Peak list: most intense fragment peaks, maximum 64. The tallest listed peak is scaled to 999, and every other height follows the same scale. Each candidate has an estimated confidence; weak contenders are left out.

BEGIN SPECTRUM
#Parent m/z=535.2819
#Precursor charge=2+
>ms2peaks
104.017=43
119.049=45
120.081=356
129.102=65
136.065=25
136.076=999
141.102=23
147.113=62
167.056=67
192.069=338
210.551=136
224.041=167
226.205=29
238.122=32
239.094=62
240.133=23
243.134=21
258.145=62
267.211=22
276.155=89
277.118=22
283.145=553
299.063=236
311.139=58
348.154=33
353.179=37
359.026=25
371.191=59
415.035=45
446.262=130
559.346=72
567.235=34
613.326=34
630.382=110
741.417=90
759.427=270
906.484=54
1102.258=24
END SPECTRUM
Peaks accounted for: 136.076 imm Y, 283.145 a2, 120.081 imm F, 759.427 y7, 446.262 y4, 630.382 y6, 741.417 y7-H2O, 276.155 y2, 559.346 y5, 129.102 y1-H2O, 258.145 y2-H2O, 147.113 y1, 371.191 int. EALG, 311.139 b2, 906.484 y8, 348.154 int. FEA, 277.118 int. FE, 243.134 int. LE
Ranked matches:
1) YFEALGLEK [very strong]
Mods: none | Formula: C51H76N10O15 | Precursor mass error: +0.1 ppm | Intensity explained: 68% | Cleavages seen: 7 of 8 | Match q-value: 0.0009 | Protein match: Arginine--tRNA ligase (argS, P46906) | Residues: 187-195 | Precursor neutral mass: 1068.549 Da | Order not shown by the fragments: G6-L7

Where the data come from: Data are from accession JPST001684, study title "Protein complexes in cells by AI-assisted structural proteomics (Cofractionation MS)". Sample origin: Bacillus subtilis subsp. subtilis str. 168. Sample details: strain: 168. The protease used was trypsin. Recorded on Q Exactive.